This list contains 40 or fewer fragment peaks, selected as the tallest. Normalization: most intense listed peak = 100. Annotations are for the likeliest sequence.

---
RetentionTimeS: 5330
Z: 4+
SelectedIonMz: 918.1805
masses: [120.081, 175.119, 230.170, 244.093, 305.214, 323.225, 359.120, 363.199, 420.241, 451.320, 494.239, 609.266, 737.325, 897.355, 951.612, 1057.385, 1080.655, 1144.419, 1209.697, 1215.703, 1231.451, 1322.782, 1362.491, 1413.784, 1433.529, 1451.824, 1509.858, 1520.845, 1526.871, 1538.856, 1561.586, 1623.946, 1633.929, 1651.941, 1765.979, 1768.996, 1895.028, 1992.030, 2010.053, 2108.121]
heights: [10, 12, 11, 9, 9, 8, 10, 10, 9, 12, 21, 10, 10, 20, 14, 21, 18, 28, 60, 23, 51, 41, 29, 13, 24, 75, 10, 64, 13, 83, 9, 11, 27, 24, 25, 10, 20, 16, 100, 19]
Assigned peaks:
mz,ion
175.119,y1
244.093,NE internal
305.214,tag ion
359.120,NED internal
363.199,y3
420.241,b1
494.239,y4
609.266,y5
737.325,y6
897.355,y7
951.612,b3
1057.385,y8
1080.655,b4
1144.419,y9
1209.697,b5
1231.451,y10
1322.782,b6
1362.491,y11
1433.529,y12
1451.824,b7
1520.845,b8-18
1538.856,b8
1561.586,y13
1623.946,a9
1633.929,b9-18
1651.941,b9
1765.979,b10
1895.028,b11
1992.030,b12-18
2010.053,b12
Putative peptide: [+304.2071]-DVK[+304.2071]EELESINEDVQAMSSC[+57.0215]C[+57.0215]QDMTSR
Reliability: very strong, 99%
Runners-up: none close
Precursor error: +0.1 ppm; Share of listed intensity explained: 87%; Cleavages seen: 23 of 25; Taxon: Rattus norvegicus; Stretches of unproven order: V2-K3, T24-S25

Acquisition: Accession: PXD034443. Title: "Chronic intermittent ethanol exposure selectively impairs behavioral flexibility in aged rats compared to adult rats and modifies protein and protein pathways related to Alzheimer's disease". The sample was sourced from Rattus norvegicus. Conditions of this sample: material: hippocampus; time: young adult (8 weeks old at start); tmt mix: ethanol gavage and water gavage rats; fraction: 14. The sample was digested using trypsin. Instrument of acquisition: Q Exactive HF.